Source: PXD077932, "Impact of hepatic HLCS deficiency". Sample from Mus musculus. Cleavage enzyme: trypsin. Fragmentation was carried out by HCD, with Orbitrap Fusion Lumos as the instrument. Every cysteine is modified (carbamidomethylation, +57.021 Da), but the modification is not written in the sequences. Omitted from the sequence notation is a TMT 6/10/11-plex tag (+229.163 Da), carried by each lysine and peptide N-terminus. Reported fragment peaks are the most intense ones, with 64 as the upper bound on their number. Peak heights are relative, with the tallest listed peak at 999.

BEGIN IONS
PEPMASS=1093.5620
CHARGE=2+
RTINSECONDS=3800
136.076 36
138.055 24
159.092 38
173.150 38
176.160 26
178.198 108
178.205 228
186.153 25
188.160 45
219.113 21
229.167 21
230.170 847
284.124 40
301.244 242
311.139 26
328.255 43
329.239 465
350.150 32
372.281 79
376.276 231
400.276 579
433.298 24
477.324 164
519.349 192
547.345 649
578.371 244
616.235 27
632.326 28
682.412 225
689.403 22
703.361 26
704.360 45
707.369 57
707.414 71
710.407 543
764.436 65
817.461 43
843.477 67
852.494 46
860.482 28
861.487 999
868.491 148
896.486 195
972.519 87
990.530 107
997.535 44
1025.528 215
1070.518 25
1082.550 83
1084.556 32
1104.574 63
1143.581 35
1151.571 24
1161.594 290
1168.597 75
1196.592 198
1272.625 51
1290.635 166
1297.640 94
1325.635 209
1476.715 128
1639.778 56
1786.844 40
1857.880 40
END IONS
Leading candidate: VAFYWEGNEPGETTK - very strong
PTMs: only the fixed ones
Formula: C95[13C]8H150N20[15N]2O30
Error: -0.1 ppm
Intensity explained: 90%
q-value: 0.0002
Neutral mass: 2185.109 Da
Residues whose order the peaks leave open: none
Labelled peaks: y1 376.276; y2 477.324; y3 578.371; y4 707.414; y5 764.436; y6 861.487; y7 990.530; y8 1104.574; y9 1161.594; y10 1290.635; y11 1476.715; y12 1639.778; y13 1786.844; y14 1857.880; b1 329.239; b2 400.276; b3 547.345; b4 710.407; b5 896.486; b6 1025.528; b7 1082.550; b8 1196.592; b9 1325.635; y4-H2O 689.403; y6-H2O 843.477; y7-H2O 972.519; y9-H2O 1143.581; y10-H2O 1272.625; a1 301.244; a2 372.281; a3 519.349; a4 682.412; a5 868.491; a6 997.535; a8 1168.597; a9 1297.640; prec-H2O^2+ 1084.556; internal-AF 219.113; internal-EPG 284.124; internal-FY 311.139; internal-YW 350.150; imm. Y 136.076; imm. W 159.092; tag ion 230.170